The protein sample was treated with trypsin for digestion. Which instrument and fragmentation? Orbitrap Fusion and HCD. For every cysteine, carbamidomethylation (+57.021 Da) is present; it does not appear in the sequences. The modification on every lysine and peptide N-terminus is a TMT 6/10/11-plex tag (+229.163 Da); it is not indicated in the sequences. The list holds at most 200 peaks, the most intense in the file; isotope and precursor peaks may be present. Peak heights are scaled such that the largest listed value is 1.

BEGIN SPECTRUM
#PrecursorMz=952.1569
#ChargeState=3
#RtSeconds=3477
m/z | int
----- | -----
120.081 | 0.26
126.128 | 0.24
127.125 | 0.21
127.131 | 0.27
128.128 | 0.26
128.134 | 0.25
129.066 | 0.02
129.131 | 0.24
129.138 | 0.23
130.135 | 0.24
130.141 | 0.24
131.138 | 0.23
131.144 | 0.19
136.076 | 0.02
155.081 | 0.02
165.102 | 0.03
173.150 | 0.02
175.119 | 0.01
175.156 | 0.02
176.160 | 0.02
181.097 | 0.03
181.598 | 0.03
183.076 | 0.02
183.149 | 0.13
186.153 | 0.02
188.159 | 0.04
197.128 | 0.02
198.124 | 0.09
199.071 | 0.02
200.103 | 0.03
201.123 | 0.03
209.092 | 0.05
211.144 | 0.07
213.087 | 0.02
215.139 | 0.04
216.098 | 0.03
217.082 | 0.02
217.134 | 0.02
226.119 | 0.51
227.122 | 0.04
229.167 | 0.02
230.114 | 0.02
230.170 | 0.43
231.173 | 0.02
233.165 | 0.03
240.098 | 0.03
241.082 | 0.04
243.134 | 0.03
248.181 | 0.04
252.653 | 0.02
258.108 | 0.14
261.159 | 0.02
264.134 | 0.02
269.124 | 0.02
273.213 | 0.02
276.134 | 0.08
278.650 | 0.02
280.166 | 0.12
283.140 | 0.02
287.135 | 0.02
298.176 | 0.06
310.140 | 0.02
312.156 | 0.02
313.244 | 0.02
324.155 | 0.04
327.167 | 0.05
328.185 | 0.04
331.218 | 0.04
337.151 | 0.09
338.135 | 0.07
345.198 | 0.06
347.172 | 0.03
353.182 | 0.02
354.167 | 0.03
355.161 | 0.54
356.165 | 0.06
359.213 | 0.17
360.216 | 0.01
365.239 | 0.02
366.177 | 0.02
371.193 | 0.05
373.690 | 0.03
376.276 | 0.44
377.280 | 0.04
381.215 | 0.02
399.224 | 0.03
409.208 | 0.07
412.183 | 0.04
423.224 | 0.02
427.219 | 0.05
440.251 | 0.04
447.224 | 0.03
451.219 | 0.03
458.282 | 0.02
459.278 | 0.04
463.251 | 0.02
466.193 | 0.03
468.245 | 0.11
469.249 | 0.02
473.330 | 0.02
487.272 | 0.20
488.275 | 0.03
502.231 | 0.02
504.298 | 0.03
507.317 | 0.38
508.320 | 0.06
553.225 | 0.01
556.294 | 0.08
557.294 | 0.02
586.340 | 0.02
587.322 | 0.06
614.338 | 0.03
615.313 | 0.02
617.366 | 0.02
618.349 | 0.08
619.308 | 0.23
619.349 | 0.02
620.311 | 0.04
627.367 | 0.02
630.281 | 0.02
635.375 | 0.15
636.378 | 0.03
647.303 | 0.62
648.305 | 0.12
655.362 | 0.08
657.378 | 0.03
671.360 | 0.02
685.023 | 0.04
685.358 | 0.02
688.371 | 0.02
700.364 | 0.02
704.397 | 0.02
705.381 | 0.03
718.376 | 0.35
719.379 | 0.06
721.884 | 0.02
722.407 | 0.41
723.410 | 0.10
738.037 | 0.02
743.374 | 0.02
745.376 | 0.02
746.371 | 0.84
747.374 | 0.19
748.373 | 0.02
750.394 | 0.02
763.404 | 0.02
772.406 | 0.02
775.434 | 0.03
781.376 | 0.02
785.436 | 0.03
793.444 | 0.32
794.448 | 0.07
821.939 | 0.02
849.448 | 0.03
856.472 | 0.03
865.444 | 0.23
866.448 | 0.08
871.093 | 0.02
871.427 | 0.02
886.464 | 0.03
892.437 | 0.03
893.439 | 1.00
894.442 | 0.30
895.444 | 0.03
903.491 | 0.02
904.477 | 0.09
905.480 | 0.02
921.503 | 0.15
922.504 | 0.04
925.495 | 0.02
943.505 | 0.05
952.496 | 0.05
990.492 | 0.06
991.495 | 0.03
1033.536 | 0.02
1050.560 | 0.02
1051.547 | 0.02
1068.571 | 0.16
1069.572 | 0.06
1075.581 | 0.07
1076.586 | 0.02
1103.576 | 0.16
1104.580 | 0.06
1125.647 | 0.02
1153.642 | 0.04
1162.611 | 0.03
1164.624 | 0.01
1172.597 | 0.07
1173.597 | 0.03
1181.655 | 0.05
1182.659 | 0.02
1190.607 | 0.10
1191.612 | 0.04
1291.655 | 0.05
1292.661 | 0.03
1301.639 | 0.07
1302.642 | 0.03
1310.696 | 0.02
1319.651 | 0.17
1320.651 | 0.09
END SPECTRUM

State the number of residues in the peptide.
Length: 20 residues.

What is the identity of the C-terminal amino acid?
Lysine (K).

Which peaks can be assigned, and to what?
376.276 y1
507.317 y2
635.375 y3
722.407 y4
793.444 y5
921.503 y6
1068.571 y7
1181.655 y8
1310.696 y9
359.213 b1
487.272 b2
647.303 b3
746.371 b4
893.439 b5
990.492 b6
1103.576 b7
1190.607 b8
1319.651 b9
617.366 y3-18
618.349 y3-17
704.397 y4-18
705.381 y4-17
775.434 y5-18
903.491 y6-18
904.477 y6-17
1050.560 y7-18
1051.547 y7-17
1164.624 y8-17
630.281 b3-17
1172.597 b8-18
1301.639 b9-18
331.218 a1
459.278 a2
619.308 a3
718.376 a4
865.444 a5
1075.581 a7
1162.611 a8
1291.655 a9
183.149 PL-28 internal
198.124 PQ-28 internal
199.071 SE-18 internal
200.103 QA internal
201.123 LS internal
211.144 PL internal
215.139 EL-28 internal
216.098 SQ internal
217.082 SE internal
226.119 PQ internal
230.114 QE-28 internal
233.165 LF-28 internal
240.098 QE-18 internal
243.134 EL internal
258.108 QE internal
261.159 LF internal
269.124 QAS-18 internal
276.134 FQ internal
280.166 PLS-18 internal
287.135 QAS internal
298.176 PLS internal
337.151 EPQ-18 internal
347.172 FQA internal
353.182 QEL-18 internal
355.161 EPQ internal
371.193 QEL internal
427.219 PLSE internal
468.245 PQEL internal
615.313 PQELF internal
743.374 PQELFQ internal
120.081 imm F
230.170 intact tag
126.128 reporter
127.125 reporter
127.131 reporter
128.128 reporter
128.134 reporter
129.131 reporter
129.138 reporter
130.135 reporter
130.141 reporter
131.138 reporter
131.144 reporter
227.122 PQ internal M+1
231.173 intact tag M+1
356.165 EPQ internal M+1
360.216 b1 M+1
377.280 y1 M+1
469.249 PQEL internal M+1
488.275 b2 M+1
508.320 y2 M+1
619.349 y3-17 M+1
620.311 a3 M+1
636.378 y3 M+1
648.305 b3 M+1
719.379 a4 M+1
723.410 y4 M+1
747.374 b4 M+1
748.373 b4 M+2
794.448 y5 M+1
866.448 a5 M+1
894.442 b5 M+1
895.444 b5 M+2
905.480 y6-17 M+1
922.504 y6 M+1
991.495 b6 M+1
1069.572 y7 M+1
1076.586 a7 M+1
1104.580 b7 M+1
1173.597 b8-18 M+1
1182.659 y8 M+1
1191.612 b8 M+1
1292.661 a9 M+1
1302.642 b9-18 M+1
1320.651 b9 M+1

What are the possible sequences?
EQCVFPLSEPQELFQASQMK 0.99

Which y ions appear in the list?
y1, y2, y3, y4, y5, y6, y7, y8 and y9.

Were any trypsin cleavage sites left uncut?
The peptide contains none.

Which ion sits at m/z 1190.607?
m/z 1190.607, ion b8, the first 8 residues (EQCVFPLS), charge 1+.